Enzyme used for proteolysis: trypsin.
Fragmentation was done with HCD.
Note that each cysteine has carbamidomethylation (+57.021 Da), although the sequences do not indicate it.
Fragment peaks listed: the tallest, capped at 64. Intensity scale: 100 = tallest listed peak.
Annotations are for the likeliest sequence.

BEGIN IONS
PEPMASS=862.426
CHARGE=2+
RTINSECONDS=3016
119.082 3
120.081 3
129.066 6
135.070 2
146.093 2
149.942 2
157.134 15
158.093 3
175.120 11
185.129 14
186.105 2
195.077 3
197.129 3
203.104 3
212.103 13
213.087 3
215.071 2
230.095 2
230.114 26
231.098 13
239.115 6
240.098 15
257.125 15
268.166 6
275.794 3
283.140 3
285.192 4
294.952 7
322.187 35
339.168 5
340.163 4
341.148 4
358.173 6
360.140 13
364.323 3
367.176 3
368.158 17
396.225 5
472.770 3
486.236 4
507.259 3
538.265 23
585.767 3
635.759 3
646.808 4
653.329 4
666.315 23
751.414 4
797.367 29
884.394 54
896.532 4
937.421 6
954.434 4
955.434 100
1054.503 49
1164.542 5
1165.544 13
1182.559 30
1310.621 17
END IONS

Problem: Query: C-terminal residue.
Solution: That is arginine (R).

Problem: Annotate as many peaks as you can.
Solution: 175.12 is y1 +R; 322.19 is y2 +F; 538.27 is y4 +SQ[+0.9840]; 666.32 is y5 +Q; 797.37 is y6 +M; 884.39 is y7 +S; 955.43 is y8 +A; 1054.50 is y9 +V; 1182.56 is y10 +Q; 1310.62 is y11 +Q; 185.13 is b2 +AL; 158.09 is y1-NH3; 937.42 is y8-H2O; 1164.54 is y10-H2O; 1165.54 is y10-NH3; 646.81 is y11-H2O 2+; 268.17 is b3-H2O; 396.23 is b4-H2O; 653.33 is b6-NH3; 751.41 is b7-H2O; 157.13 is a2; 212.10 is TQ-H2O internal; 230.11 is TQ internal; 257.13 is QQ internal; 340.16 is TQQ-H2O internal; 358.17 is TQQ internal; 486.24 is TQQQ internal; 120.08 is immonium F

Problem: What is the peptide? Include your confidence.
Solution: ALTQQQVASMQSQ[+0.9840]FR
P(correct): 98%

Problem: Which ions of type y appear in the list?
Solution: y1, y2, y4, y5, y6, y7, y8, y9, y10 and y11.